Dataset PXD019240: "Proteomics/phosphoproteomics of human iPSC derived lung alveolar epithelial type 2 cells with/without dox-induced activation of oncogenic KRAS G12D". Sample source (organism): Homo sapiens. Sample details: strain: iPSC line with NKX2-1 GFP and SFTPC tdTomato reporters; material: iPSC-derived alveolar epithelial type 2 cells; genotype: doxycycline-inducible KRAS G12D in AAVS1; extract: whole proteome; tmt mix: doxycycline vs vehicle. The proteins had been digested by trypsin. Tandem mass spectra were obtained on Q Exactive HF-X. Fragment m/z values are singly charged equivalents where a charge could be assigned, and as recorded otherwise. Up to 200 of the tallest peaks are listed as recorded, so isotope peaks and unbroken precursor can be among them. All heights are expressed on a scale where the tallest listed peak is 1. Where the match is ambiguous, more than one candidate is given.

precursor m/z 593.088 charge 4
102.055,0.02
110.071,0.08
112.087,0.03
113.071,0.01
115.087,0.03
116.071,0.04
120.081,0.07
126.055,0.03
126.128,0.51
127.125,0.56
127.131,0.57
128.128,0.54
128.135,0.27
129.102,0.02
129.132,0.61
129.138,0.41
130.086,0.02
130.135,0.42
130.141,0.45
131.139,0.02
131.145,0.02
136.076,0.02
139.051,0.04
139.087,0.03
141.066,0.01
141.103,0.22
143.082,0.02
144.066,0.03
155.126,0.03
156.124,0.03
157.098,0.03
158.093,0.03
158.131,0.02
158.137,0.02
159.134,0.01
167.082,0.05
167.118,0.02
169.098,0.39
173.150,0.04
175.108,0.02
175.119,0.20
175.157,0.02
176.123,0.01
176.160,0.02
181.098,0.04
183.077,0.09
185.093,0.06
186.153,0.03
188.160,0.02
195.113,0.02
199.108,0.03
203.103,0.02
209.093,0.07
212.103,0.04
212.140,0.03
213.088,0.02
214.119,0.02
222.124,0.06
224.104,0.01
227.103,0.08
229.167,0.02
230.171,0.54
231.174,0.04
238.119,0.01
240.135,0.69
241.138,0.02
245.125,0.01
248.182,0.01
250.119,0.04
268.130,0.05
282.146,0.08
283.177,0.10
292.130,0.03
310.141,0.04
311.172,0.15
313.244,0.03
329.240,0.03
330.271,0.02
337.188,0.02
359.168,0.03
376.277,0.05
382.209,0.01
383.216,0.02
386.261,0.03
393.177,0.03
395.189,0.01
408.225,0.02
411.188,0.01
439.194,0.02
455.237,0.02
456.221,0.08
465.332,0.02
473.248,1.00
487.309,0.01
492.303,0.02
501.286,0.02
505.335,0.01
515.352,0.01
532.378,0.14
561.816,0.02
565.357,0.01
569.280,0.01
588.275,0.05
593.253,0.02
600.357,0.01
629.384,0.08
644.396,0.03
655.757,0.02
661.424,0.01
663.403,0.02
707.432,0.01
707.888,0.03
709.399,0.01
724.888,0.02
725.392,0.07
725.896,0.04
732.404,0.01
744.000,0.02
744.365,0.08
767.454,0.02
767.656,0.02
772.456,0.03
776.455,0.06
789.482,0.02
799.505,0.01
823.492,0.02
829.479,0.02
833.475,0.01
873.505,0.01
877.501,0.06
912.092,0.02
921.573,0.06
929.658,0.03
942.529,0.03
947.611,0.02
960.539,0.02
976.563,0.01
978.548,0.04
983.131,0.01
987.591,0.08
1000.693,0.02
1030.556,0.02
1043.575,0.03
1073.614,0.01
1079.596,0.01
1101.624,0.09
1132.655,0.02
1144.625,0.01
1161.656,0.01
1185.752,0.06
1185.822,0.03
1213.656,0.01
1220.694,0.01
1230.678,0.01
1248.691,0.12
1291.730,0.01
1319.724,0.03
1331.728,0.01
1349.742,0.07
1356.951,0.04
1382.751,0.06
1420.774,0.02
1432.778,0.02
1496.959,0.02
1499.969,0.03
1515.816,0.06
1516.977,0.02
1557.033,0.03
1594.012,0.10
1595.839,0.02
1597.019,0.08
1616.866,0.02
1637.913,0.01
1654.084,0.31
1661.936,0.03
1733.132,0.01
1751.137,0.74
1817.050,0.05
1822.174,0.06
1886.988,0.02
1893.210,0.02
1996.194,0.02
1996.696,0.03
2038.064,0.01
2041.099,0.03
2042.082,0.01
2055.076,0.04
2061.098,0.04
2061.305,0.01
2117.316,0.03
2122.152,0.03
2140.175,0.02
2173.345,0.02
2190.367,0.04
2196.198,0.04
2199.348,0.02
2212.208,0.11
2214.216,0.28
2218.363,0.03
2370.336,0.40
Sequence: [+229.1629]-VGK[+229.1629]EDSSSAEFLEK[+229.1629]R
Estimated confidence: 0.90
Modifications: a TMT 6/10/11-plex tag on the N-terminus, a TMT 6/10/11-plex tag on K3 and a TMT 6/10/11-plex tag on K14
Chemical formula: C95[13C]12H176N23[15N]3O33
Monoisotopic mass: 2368.3207 Da
Share of listed intensity explained: 41%
Cleavages seen: 11 of 14
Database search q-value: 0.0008
Taxon: Homo sapiens
Residues the ladder does not order: K3-D5
Peak annotations:
E immonium: 102.055
R-17 immonium: 112.087
F immonium: 120.081
reporter ion: 126.128
reporter ion: 127.125
reporter ion: 127.131
reporter ion: 128.128
reporter ion: 128.135
reporter ion: 129.132
reporter ion: 129.138
reporter ion: 130.135
reporter ion: 130.141
reporter ion: 131.139
reporter ion: 131.145
y1-17: 158.093
y1: 175.119
y1+i: 176.123
whole tag: 230.171
whole tag+i: 231.174
b1: 329.240
b2: 386.261
y2-17: 515.352
y2: 532.378
y3-17: 644.396
y3: 661.424
b10(2+): 724.888
y5: 921.573
b5: 987.591
b7-17: 1144.625
b7: 1161.656
a8: 1220.694
b8-18: 1230.678
b8: 1248.691
a9: 1291.730
b9: 1319.724
y10: 1382.751
b11: 1595.839
y14: 2041.099